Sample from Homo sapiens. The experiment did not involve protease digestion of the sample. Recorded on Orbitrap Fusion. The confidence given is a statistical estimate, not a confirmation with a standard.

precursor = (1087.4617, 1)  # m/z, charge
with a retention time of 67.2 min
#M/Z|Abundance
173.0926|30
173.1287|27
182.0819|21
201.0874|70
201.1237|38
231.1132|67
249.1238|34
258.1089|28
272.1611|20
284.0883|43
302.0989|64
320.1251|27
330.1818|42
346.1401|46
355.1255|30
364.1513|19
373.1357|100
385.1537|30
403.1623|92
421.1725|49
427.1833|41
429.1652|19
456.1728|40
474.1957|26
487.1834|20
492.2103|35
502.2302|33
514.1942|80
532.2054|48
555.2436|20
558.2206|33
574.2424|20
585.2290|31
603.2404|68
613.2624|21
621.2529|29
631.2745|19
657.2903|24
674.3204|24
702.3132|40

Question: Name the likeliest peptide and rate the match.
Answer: AEGDFTVADY
Assignment confidence: 0.99
Next best: none close

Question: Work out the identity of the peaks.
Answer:
173.0926 → a2
182.0819 → y1
201.0874 → b2
258.1089 → b3
272.1611 → internal TVA
284.0883 → internal EGD-H2O
302.0989 → internal EGD
320.1251 → internal GDF
346.1401 → internal DFT-H2O
364.1513 → internal DFT
373.1357 → b4
421.1725 → internal GDFT
603.2404 → b6-H2O
621.2529 → b6
702.3132 → b7-H2O

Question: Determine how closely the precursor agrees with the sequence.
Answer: From the calculated m/z, 1087.4578, an error of +3.5 ppm follows.

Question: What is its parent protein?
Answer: E3 ubiquitin-protein ligase TTC3 (TTC3, P53804), residues 5 to 14.